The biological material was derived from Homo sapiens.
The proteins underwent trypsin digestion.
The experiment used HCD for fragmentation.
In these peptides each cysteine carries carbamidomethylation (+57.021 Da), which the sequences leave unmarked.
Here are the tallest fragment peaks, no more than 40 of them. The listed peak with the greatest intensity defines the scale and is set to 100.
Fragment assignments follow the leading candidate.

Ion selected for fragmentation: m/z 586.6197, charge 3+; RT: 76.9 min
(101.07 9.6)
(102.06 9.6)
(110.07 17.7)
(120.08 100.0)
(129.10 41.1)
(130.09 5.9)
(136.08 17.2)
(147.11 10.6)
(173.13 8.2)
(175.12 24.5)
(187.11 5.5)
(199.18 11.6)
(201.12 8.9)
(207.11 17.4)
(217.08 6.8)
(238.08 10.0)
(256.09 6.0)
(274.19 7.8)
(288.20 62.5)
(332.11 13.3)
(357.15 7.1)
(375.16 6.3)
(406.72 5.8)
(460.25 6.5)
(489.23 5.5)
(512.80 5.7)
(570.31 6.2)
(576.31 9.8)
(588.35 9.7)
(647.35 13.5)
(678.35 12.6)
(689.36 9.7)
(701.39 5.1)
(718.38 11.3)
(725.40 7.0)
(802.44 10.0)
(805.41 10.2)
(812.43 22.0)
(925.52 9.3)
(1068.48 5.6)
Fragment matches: 175.12 -> y1 | 288.20 -> y2 | 460.25 -> y4 | 588.35 -> y5 | 725.40 -> y6 | 812.43 -> y7 | 406.72 -> y7^2 | 925.52 -> y8 | 512.80 -> y9^2 | 570.31 -> y10^2 | 678.35 -> y12^2 | 256.09 -> b3 | 238.08 -> b3-H2O | 173.13 -> IS-CO internal | 201.12 -> IS internal | 217.08 -> SE internal | 332.11 -> SED internal | 101.07 -> imm. Q | 102.06 -> imm. E | 110.07 -> imm. H | 120.08 -> imm. F
Ranked matches:
* (pyro)-QGSFSEDVISHKGDLR, 0.99
Chemical formula: C75H116N22O27
Mass error: -0.4 ppm
Protein: Microtubule-actin cross-linking factor 1, isoforms 1/2/3/4/5 (MACF1, Q9UPN3)
Position in protein: 3925-3940
Order not shown by the fragments: Q1-S3, S5-E6, G13-D14